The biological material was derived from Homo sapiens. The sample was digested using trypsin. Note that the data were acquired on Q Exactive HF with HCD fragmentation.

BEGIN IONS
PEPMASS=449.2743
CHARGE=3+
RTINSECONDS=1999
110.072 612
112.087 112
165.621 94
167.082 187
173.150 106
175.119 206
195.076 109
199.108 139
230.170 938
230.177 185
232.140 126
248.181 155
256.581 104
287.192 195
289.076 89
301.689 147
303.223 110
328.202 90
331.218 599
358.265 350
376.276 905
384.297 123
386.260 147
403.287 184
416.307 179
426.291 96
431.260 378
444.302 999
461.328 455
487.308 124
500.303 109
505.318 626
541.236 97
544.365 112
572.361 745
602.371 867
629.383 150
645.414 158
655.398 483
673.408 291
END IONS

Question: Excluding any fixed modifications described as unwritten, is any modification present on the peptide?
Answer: Yes, the peptide is modified: a TMT 6/10/11-plex tag on the N-terminus and a TMT 6/10/11-plex tag on K8.

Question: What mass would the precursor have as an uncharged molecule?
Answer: By the relation M = (m/z − 1.00728) × 3, M is 1344.801 Da.

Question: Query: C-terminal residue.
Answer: K (lysine).

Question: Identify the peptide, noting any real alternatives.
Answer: (tmt)-TLQTAPEK(tmt)
Match confidence: 99%

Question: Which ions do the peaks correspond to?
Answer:
m/z 444.302: b2
m/z 230.170: cleaved tag
m/z 376.276: y1
m/z 602.371: y3
m/z 572.361: b3
m/z 505.318: y2
m/z 331.218: b1
m/z 655.398: b4-H2O
m/z 358.265: y1-H2O
m/z 673.408: b4
m/z 416.307: a2
m/z 645.414: a4
m/z 301.689: y3(2+)
m/z 487.308: y2-H2O
m/z 544.365: a3
m/z 303.223: a1
m/z 426.291: b2-H2O
m/z 328.202: y4-H2O(2+)

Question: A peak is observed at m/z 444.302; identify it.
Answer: m/z 444.302 is identified as b2, representing the first 2 residues (TL), charge 1+.

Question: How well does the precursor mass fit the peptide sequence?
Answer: The calculated m/z comes out at 449.2746, for an error of -0.6 ppm.

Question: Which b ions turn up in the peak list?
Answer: b1, b2, b3 and b4.

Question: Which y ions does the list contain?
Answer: y1, y2 and y3.